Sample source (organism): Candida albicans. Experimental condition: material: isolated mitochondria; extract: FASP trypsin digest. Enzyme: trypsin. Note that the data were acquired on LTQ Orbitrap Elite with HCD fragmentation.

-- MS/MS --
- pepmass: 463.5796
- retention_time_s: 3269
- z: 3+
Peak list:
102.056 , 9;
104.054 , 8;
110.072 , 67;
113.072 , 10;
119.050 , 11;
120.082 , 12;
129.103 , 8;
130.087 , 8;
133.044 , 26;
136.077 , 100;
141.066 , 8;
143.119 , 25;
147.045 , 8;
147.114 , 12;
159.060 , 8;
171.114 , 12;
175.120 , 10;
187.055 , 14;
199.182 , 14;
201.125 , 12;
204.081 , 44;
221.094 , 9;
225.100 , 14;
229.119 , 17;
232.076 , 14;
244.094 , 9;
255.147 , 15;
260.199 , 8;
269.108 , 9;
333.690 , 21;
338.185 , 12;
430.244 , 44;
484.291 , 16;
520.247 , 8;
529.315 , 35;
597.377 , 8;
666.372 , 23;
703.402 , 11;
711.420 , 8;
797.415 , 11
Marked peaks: 136.077 Imm-Y, 110.072 Imm-H, 484.291 y4, 338.185 internal ISH, 147.114 y1, 221.094 b2, 102.056 Imm-E, 260.199 y2, 130.087 y1-NH3, 711.420 y6, 129.103 y1-H2O, 597.377 y5
Leading candidate: YGLNETNISHIK
How sure: very high, 99%
Modified residues: none | Formula: C61H97N17O20 | Precursor mass error: +5.3 ppm | Intensity explained: 37% | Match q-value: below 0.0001 | Protein's organism: Candida albicans